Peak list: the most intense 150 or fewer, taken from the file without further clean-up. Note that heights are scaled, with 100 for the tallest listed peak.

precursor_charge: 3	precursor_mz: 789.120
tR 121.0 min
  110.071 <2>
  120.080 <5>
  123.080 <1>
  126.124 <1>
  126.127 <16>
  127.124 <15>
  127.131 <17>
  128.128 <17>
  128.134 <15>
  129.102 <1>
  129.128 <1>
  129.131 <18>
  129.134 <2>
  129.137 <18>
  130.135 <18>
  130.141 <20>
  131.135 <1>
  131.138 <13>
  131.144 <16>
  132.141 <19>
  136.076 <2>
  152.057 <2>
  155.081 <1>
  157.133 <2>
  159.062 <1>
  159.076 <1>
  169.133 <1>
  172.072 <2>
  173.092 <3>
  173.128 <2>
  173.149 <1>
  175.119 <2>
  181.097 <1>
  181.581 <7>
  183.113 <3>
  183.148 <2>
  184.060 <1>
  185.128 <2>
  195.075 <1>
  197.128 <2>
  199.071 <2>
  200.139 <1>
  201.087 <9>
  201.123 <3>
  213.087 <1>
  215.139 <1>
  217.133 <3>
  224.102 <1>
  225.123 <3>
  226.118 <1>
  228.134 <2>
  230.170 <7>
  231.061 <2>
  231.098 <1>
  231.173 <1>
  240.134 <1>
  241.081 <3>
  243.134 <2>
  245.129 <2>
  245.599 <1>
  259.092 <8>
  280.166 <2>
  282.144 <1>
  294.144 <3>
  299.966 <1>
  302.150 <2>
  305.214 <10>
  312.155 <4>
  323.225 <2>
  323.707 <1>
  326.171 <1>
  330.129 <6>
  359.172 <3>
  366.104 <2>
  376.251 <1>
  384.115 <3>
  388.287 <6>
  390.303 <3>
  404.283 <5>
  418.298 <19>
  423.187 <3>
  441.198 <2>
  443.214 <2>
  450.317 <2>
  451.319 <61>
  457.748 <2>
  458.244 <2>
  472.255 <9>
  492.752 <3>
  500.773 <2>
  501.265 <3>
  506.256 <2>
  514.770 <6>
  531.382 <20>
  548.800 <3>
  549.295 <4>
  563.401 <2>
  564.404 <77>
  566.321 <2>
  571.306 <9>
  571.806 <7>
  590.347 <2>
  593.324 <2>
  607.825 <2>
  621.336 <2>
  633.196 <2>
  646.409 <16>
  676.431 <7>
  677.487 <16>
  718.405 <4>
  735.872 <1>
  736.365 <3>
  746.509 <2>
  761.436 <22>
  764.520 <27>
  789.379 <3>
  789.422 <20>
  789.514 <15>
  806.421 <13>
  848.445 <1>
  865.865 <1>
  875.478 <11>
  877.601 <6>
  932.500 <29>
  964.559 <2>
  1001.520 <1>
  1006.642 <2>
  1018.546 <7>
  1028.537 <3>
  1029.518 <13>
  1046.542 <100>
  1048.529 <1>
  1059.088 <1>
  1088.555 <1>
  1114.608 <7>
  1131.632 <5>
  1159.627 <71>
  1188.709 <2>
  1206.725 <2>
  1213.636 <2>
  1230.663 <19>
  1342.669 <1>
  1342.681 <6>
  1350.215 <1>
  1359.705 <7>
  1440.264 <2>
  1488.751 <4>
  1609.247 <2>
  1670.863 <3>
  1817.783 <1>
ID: (+304.21)-LLDDNGNIAEELSILK(+304.21) [firm, 99%]
Molecular formula: C92[13C]14H179N21[15N]4O34; Protein: Selenoprotein F (Selenof, Q9ERR7); Organism: Mus musculus; Order not shown by the fragments: none
Fragment assignments:
- y1, 451.32
- y2, 564.40
- y3, 677.49
- y4, 764.52
- y5, 877.60
- y6, 1006.64
- y8, 1206.73
- b1, 418.30
- b2, 531.38
- b3, 646.41
- b4, 761.44
- b5, 875.48
- b6, 932.50
- b7, 1046.54
- b8, 1159.63
- b9, 1230.66
- b10, 1359.71
- b11, 1488.75
- y4-H2O, 746.51
- y8-H2O, 1188.71
- b7-H2O, 1028.54
- b7-NH3, 1029.52
- b9-NH3, 1213.64
- b10-NH3, 1342.68
- b13-H2O, 1670.86
- a1, 390.30
- a7, 1018.55
- a8, 1131.63
- internal-IA-CO, 157.13
- internal-NG, 172.07
- internal-AE-CO, 173.09
- internal-LS-CO, 173.13
- internal-LS-H2O, 183.11
- internal-IA, 185.13
- internal-NI-CO, 200.14
- internal-AE, 201.09
- internal-LS, 201.12
- internal-EL-CO, 215.14
- internal-EL-H2O, 225.12
- internal-NI, 228.13
- internal-DD, 231.06
- internal-EE-CO, 231.10
- internal-EE-H2O, 241.08
- internal-EL, 243.13
- internal-EE, 259.09
- internal-AEE, 330.13
- internal-IAEE, 443.21
- whole tag, 305.21
- reporter, 126.12
- reporter, 126.13
- reporter, 127.12
- reporter, 127.13
- reporter, 128.13
- reporter, 128.13
- reporter, 129.13
- reporter, 129.13
- reporter, 129.13
- reporter, 129.14
- reporter, 130.14
- reporter, 130.14
- reporter, 131.14
- reporter, 131.14
- reporter, 131.14
- reporter, 132.14

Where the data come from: Derived from Mus musculus. The sample: material: chondrocytes; extract: phosphopeptide enriched (Fe-NTA); fraction: 04. For digestion, trypsin was used. The experiment used Orbitrap Fusion Lumos as its mass spectrometer.